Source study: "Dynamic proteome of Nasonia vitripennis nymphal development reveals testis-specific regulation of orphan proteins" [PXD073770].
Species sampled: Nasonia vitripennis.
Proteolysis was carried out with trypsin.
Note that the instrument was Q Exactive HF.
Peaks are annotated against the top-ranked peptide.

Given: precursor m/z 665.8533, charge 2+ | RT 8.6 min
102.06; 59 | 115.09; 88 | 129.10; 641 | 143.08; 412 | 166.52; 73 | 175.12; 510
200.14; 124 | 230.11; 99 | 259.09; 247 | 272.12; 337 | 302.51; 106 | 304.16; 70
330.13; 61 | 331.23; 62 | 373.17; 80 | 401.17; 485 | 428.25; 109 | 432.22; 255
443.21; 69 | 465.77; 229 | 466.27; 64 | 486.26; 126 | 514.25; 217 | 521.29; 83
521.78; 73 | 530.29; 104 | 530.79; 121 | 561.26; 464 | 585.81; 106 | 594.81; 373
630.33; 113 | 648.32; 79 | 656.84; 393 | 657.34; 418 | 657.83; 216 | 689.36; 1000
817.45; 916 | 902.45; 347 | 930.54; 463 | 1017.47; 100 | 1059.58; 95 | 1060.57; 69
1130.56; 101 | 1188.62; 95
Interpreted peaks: y(1) at 175.12 | y(2) at 304.16 | y(3) at 432.22 | y(4) at 561.26 | y(5) at 689.36 | y(6) at 817.45 | y(7) at 930.54 | y(7)²⁺ at 465.77 | y(8) at 1059.58 | y(8)²⁺ at 530.29 | y(9) at 1188.62 | y(9)²⁺ at 594.81 | y(10)²⁺ at 630.33 | b(2) at 143.08 | b(3) at 272.12 | b(4) at 401.17 | b(5) at 514.25 | y(8)-H2O²⁺ at 521.29 | y(8)-NH3²⁺ at 521.78 | y(9)-H2O²⁺ at 585.81 | a(2) at 115.09 | a(4) at 373.17 | a(5) at 486.26 | prec-H2O²⁺ at 656.84 | prec-NH3²⁺ at 657.34 | int EE at 259.09 | int AEE at 330.13 | int AEEL at 443.21 | imm(E) at 102.06 | y(8)²⁺ isotope at 530.79
Possible identities:
1) AAEELKKEQER: near certain
Precursor mass error: +2.4 ppm; Cleavages seen: 10 of 10; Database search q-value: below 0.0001; Neutral mass: 1329.692 Da